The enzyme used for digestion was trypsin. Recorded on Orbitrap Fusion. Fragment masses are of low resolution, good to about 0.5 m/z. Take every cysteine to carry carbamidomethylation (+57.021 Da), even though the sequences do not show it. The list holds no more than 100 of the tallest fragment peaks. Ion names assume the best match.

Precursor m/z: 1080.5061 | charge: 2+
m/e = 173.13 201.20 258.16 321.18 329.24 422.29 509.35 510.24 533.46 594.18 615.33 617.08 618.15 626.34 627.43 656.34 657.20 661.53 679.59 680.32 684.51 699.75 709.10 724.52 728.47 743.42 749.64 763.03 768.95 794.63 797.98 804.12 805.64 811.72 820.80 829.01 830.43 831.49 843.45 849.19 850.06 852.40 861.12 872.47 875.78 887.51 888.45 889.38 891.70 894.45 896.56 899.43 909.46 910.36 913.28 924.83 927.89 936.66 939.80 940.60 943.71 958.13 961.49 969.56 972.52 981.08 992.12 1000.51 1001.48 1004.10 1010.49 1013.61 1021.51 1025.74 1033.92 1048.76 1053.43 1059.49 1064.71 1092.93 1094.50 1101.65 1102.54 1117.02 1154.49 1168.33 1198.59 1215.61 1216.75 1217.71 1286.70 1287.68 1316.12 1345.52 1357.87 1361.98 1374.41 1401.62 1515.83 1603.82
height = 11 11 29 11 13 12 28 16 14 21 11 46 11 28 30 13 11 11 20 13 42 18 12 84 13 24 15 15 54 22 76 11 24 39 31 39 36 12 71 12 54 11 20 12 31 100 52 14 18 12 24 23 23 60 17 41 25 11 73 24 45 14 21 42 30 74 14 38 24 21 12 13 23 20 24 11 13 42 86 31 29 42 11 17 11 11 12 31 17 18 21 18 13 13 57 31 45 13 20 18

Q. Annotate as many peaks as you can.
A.
mz,ion
173.13,a2
201.20,b2
258.16,b3
321.18,y3
329.24,a4
422.29,y4
509.35,y5
627.43,b7-H2O
656.34,y6
743.42,y7
830.43,y8
831.49,y8 isotope
887.51,y9
888.45,y9 isotope
1000.51,y10
1001.48,y10 isotope
1059.49,b11
1101.65,y11
1102.54,y11 isotope
1198.59,y12-NH3
1215.61,y12
1216.75,y12 isotope
1286.70,y13
1287.68,y13 isotope
1401.62,y14
1515.83,y15

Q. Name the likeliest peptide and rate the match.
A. SIGVSNSNDANTLGSSFSTSSK
ID confidence: firm

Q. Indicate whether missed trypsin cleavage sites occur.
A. No missed cleavages.

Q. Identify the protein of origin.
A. Pentatricopeptide repeat-containing protein At5g21222 (ATC401, Q8S9D1), residues 754 to 775 (shared; other genes: 3).